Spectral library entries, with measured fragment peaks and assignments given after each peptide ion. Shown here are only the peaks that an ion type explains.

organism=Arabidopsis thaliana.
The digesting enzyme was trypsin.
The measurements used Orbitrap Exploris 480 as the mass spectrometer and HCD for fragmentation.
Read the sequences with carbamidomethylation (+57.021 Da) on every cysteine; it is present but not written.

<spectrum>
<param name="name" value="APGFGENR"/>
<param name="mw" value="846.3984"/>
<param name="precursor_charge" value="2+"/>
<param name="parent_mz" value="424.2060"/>
<Mz>120.081 127.086 141.102 155.082 169.098 175.118 289.161 388.688 475.226 622.295 679.315 776.368</Mz>
<rel_int>13 7 28 22 12 5 12 56 27 21 100 9</rel_int>
<ann>"F immonium" "internal-PG-CO" "a2" "internal-PG" "b2" "y1" "y2" "y7++" "y4" "y5" "y6" "y7"</ann>
</spectrum>
Assignment confidence: 99%

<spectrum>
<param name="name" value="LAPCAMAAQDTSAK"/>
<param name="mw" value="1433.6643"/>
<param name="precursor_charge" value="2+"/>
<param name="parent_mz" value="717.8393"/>
<Mz>129.102 130.086 133.043 147.113 157.134 185.128 204.081 218.150 230.096 232.075 258.090 305.182 329.127 363.116 400.167 406.229 460.168 521.256 531.209 577.254 625.779 649.316 661.291 720.349 791.388 922.434 993.466 1153.495 1250.556</Mz>
<rel_int>13 6 5 13 14 12 9 8 49 10 73 8 61 5 7 25 13 14 13 8 100 13 5 45 57 40 75 42 14</rel_int>
<ann>"y1-H2O" "y1-NH3" "C(cam) immonium" "y1" "a2" "b2" "internal-CA-CO" "y2" "internal-PC-CO" "internal-CA" "internal-PC" "y3" "internal-APC" "internal-CAM" "internal-APCA" "y4" "internal-PCAM" "y5" "internal-PCAMA" "y11++" "y12++" "y6" "y13++" "y7" "y8" "y9" "y10" "y11" "y12"</ann>
</spectrum>
Assignment confidence: 99%